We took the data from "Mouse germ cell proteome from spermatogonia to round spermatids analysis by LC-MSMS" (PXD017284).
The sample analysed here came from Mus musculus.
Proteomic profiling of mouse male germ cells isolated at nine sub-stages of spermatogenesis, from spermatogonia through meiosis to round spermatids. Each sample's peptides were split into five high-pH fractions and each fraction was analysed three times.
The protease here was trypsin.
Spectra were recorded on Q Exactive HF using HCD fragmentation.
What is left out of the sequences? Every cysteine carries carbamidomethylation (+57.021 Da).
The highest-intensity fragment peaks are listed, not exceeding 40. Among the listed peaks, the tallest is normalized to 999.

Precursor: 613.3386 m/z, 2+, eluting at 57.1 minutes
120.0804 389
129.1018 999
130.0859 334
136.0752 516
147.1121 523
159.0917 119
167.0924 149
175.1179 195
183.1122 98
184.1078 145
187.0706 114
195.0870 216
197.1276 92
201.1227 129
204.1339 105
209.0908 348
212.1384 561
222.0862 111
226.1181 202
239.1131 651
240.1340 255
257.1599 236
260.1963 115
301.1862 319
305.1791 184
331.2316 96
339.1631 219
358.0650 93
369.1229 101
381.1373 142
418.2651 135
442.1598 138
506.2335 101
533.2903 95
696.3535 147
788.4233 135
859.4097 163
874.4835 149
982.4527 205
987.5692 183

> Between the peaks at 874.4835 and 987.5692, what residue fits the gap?
Gap 113.0857: leucine or isoleucine (L/I), residue mass 113.0841.

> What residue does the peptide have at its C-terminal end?
Lysine, written K.

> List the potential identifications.
THIDTVIN[Deamidated]ALK
Probability correct: 90%

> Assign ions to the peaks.
y(1)-H2O = 129.10; y(1)-NH3 = 130.09; y(1) = 147.11; b(2) = 239.11; y(2) = 260.20; y(3) = 331.23; y(8) = 874.48; y(9) = 987.57

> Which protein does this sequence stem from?
AP-2 complex subunit alpha-1 (Ap2a1, P17426), residues 368 to 378.

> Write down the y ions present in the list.
y1, y2, y3, y8 and y9.

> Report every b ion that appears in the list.
b2.